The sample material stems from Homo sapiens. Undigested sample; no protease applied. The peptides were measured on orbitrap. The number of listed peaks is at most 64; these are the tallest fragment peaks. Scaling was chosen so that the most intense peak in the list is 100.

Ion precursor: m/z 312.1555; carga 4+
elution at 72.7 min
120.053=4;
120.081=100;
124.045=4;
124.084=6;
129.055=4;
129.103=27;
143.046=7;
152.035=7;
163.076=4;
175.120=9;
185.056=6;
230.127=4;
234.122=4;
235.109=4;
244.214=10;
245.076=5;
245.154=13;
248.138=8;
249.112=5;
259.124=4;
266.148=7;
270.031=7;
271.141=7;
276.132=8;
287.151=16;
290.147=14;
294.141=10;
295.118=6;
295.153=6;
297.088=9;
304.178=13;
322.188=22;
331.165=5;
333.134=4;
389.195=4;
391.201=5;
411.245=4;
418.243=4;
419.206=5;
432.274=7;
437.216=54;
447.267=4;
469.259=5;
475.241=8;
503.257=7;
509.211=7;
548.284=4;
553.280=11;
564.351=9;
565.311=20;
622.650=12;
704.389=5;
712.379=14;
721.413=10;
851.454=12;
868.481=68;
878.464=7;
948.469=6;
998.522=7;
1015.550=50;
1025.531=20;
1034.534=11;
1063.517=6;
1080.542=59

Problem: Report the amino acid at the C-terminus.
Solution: The residue is phenylalanine (F).

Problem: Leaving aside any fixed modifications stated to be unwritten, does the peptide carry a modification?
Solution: The answer is no.

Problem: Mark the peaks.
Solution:
322.19,y2 +RF
437.22,y3 +D
565.31,y4 +K
712.38,y5 +F
868.48,y6 +R
1015.55,y7 +F
304.18,y2-H2O
419.21,y3-H2O
548.28,y4-NH3
851.45,y6-NH3
998.52,y7-NH3
391.20,internal-FKD
432.27,internal-RFK
120.08,imm F

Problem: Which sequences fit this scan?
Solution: DDFRFKDRF
Probability correct: 0.99
Runners-up: none

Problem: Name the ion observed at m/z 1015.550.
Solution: m/z 1015.550 = y7; the last 7 residues (FRFKDRF), charge 1+.